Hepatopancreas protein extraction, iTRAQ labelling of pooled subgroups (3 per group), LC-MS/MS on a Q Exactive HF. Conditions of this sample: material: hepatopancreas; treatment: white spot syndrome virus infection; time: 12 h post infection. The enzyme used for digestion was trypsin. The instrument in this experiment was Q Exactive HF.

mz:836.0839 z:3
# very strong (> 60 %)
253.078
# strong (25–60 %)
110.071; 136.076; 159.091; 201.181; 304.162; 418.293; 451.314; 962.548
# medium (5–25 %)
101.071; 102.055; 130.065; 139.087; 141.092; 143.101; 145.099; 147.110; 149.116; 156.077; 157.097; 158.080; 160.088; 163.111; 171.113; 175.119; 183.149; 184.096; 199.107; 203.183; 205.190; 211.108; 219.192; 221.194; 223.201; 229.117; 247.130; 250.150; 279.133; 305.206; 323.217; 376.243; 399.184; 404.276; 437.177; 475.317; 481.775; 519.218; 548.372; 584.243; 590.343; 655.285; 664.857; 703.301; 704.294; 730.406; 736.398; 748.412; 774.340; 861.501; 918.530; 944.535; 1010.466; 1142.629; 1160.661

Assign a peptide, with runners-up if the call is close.
[+304.2054]-AVDGTLTPTWAESVAPSHDFT
Confidence: almost certain
Lower-ranked matches: none in contention

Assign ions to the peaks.
102.06 is y1-H2O; 110.07 is Imm-H; 159.09 is Imm-W; 376.24 is b1; 437.18 is int. PSHD; 475.32 is b2; 519.22 is y4; 584.24 is int. PSHDF; 590.34 is b3; 703.30 is y6; 730.41 is b5-H2O; 748.41 is b5; 774.34 is y7; 861.50 is b6; 944.54 is b7-H2O; 962.55 is b7; 1142.63 is b9-H2O